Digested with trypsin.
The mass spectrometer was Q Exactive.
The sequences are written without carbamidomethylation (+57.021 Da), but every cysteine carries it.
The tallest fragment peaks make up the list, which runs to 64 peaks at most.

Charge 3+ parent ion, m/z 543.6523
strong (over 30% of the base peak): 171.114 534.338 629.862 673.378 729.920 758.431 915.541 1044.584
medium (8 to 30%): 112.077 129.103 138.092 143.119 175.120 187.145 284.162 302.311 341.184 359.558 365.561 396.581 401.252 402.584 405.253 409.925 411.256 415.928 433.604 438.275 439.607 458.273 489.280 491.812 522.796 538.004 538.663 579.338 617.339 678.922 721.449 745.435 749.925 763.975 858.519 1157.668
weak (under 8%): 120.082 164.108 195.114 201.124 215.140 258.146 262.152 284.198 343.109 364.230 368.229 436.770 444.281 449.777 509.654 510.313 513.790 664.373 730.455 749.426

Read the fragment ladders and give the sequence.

Charge 3+ and m/z 543.6523 put the neutral mass of the precursor at 1627.935 Da.

y series, read from the C-terminus, beginning at water plus a proton (19.018):
y1 175.120: +156.102 = R
y2 262.152: +87.032 = S
y4 489.280: +227.128 = a gap consistent with A + R, or L/I + N, or Q + V
y5 617.339: +128.059 = Q
y6 745.435: +128.096 = K
y7 858.519: +113.084 = L/I
y8 915.541: +57.022 = G
y9 1044.584: +129.043 = E
y10 1157.668: +113.084 = L/I
From the last y ion up to MH+: 471.27 = an unread stretch

For the b series, read from the N-terminus and start from a proton (1.007):
b2 171.114: +170.107 = a gap consistent with A + V, or G + L/I
b3 284.198: +113.084 = L/I

b 284.198 plus y 1157.668 differs from the neutral mass plus two protons by 188.08 = a gap consistent with S + T

Partial sequence: (170.107 Da)L(188.08 Da)LEGLKQ(227.128 Da)SR. L stands for leucine or isoleucine, which have the same mass.

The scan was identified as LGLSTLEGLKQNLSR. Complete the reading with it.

- LG: calculated 170.106, observed 170.107
- ST: calculated 188.080, observed 188.08
- NL: calculated 227.127, observed 227.128
Calculated mass 1627.926 Da; observed 1627.935 Da.

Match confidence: 99%
Fragment matches:
175.120	y1 +R
262.152	y2 +S
489.280	y4 +NL
617.339	y5 +Q
745.435	y6 +K
858.519	y7 +L
915.541	y8 +G
458.273	y8(2+)
1044.584	y9 +E
522.796	y9(2+)
1157.668	y10 +L
579.338	y10(2+)
629.862	y11(2+) +T
673.378	y12(2+) +S
729.920	y13(2+) +L
758.431	y14(2+) +G
171.114	b2 +LG
284.198	b3 +L
513.790	y9-18(2+)
664.373	y12-18(2+)
749.426	y14-18(2+)
749.925	y14-17(2+)
143.119	a2
187.145	internal TL-28
201.124	internal LS
215.140	internal TL
258.146	internal GLS